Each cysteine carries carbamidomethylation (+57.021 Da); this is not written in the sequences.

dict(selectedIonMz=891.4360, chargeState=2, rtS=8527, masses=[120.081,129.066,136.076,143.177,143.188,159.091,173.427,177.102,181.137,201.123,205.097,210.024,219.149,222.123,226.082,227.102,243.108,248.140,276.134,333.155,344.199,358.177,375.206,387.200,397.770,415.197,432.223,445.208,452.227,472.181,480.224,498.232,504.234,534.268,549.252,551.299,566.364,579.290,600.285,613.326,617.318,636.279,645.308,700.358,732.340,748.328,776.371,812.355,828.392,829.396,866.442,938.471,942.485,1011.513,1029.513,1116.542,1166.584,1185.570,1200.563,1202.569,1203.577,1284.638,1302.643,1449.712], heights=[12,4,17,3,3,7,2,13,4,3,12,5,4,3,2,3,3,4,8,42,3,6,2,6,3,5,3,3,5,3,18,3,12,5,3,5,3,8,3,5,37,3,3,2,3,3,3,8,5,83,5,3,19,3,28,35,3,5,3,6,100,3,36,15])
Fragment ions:
- 181.137: y1 +R(+6)
- 344.199: y2 +Y
- 504.234: y3 +C
- 617.318: y4 +I
- 732.340: y5 +D
- 829.396: y6 +P
- 942.485: y7 +L
- 1029.513: y8 +S
- 1116.542: y9 +S
- 1203.577: y10 +S
- 1302.643: y11 +V
- 1449.712: y12 +F
- 205.097: b2 +GF
- 333.155: b3 +Q
- 480.224: b4 +F
- 579.290: b5 +V
- 600.285: y4-NH3
- 1185.570: y10-H2O
- 1284.638: y11-H2O
- 177.102: a2
- 452.227: a4
- 551.299: a5
- 201.123: SL internal
- 248.140: FQ-CO internal
- 276.134: FQ internal
- 375.206: QFV internal
- 120.081: immonium F
- 136.076: immonium Y
Sequences that fit: {"GFQFVSSSLPDICYR(+6)": "confident"}
Modifications: a heavy SILAC label on R15 | Precursor error: +1.4 ppm | Explained intensity: 80% | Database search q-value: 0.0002 | From protein: CCHC-type zinc finger nucleic acid binding protein (CNBP, P62633) | Taxon: Homo sapiens | Neutral mass: 1780.857 Da

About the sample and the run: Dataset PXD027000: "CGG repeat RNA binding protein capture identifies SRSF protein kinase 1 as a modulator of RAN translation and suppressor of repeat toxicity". Organism of origin: Homo sapiens. Sample conditions: strain: HEK293T; material: cells; extract: FLAG pull-down of PP7-tagged RNA. Digestion enzyme: trypsin. Which instrument and fragmentation? Orbitrap Fusion and HCD.